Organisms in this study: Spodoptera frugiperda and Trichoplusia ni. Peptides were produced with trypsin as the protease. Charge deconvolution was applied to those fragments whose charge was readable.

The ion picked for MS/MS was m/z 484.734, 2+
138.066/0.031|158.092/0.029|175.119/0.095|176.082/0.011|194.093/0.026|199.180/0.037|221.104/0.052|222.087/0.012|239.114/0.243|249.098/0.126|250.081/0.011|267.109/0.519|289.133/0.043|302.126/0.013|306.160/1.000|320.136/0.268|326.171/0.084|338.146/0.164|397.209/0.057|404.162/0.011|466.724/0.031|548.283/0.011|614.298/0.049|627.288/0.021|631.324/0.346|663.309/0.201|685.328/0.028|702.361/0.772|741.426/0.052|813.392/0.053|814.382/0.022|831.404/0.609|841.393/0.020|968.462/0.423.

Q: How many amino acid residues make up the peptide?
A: Number of residues: 8.

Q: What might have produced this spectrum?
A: HEAPIDMR
ID confidence: confident

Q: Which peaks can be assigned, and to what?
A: 175.119 -> y1+, 306.160 -> y2+, 631.324 -> y5+, 702.361 -> y6+, 831.404 -> y7+, 267.109 -> b2+, 338.146 -> b3+, 548.283 -> b5+, 663.309 -> b6+, 158.092 -> y1-NH3+, 289.133 -> y2-NH3+, 404.162 -> y3-NH3+, 614.298 -> y5-NH3+, 685.328 -> y6-NH3+, 813.392 -> y7-H2O+, 814.382 -> y7-NH3+, 249.098 -> b2-H2O+, 320.136 -> b3-H2O+, 239.114 -> a2+, 968.462 -> precursor+, 326.171 -> int(PID), 397.209 -> int(APID)

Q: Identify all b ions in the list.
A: b2, b3, b5 and b6.

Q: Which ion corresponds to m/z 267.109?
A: Peak at m/z 267.109, assigned b2+: the first 2 residues (HE), charge 1+.

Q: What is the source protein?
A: SFRICE_030070 (LOC118281931, A0A2H1W4X7, Spodoptera frugiperda), residues 153 to 160 (shared; other genes: 1).